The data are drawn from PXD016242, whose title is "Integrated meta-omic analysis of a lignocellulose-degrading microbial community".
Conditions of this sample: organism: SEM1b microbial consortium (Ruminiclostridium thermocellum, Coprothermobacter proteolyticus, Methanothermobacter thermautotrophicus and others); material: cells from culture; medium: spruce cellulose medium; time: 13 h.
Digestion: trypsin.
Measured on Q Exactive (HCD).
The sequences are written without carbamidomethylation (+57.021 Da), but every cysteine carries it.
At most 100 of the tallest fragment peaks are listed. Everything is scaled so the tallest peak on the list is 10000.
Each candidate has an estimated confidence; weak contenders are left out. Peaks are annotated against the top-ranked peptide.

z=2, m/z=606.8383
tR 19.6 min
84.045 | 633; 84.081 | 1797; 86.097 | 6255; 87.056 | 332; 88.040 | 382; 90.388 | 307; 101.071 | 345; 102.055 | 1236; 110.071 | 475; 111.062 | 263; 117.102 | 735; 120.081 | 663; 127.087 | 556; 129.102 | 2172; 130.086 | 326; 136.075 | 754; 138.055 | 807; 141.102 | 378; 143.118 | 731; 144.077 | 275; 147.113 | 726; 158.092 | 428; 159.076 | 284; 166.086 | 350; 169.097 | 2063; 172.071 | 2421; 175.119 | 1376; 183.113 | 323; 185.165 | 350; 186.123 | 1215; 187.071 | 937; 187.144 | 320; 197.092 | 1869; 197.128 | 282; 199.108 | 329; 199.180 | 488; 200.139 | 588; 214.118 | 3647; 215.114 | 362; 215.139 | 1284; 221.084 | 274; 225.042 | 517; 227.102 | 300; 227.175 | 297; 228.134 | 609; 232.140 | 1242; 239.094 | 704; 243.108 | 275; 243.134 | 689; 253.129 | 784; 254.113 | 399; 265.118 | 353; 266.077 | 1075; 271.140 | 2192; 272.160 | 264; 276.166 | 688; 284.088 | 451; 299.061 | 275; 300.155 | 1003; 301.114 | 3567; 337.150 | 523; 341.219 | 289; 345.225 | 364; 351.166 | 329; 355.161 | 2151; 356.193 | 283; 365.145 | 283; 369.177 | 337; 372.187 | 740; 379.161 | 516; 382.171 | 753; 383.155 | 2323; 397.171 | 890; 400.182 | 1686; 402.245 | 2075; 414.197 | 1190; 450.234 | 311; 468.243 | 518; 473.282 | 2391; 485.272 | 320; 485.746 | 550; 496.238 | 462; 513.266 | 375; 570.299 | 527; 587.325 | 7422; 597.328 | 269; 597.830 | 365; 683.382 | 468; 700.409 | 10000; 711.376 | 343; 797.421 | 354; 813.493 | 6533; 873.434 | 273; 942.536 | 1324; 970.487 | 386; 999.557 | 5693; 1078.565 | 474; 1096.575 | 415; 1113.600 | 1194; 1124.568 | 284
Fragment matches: 175.119 -> y1+ | 232.140 -> y2+ | 345.225 -> y3+ | 402.245 -> y4+ | 473.282 -> y5+ | 587.325 -> y6+ | 700.409 -> y7+ | 813.493 -> y8+ | 942.536 -> y9+ | 999.557 -> y10+ | 1113.600 -> y11+ | 214.118 -> b2+ | 271.140 -> b3+ | 400.182 -> b4+ | 513.266 -> b5+ | 158.092 -> y1-NH3+ | 215.114 -> y2-NH3+ | 570.299 -> y6-NH3+ | 683.382 -> y7-NH3+ | 1096.575 -> y11-NH3+ | 197.092 -> b2-NH3+ | 253.129 -> b3-H2O+ | 254.113 -> b3-NH3+ | 382.171 -> b4-H2O+ | 383.155 -> b4-NH3+ | 496.238 -> b5-NH3+ | 186.123 -> a2+ | 372.187 -> a4+ | 485.272 -> a5+ | 597.830 -> parent-H2O++ | 144.077 -> internal NG-CO | 159.076 -> internal GE-CO | 172.071 -> internal NG | 187.071 -> internal GE | 199.180 -> internal II-CO | 200.139 -> internal IN-CO | 215.139 -> internal EI-CO | 227.175 -> internal II | 228.134 -> internal IN | 243.108 -> internal NAG | 243.134 -> internal EI | 300.155 -> internal GEI | 301.114 -> internal NGE | 341.219 -> internal IIN | 356.193 -> internal INAG | 414.197 -> internal NGEI | 84.045 -> immonium E-H2O | 86.097 -> immonium L/I | 87.056 -> immonium N | 102.055 -> immonium E
Leading candidate: VNGEIINAGLGR
Certainty: 0.99
Other candidates: -
Modified residues: none
Precursor error: -0.2 ppm
Share of listed intensity explained: 74%
Backbone bonds with an ion: 11 of 11
Source protein: NAD-dependent epimerase/dehydratase (Cthe_2220, A3DHJ3)
Neutral mass: 1211.662 Da
Order not shown by the fragments: none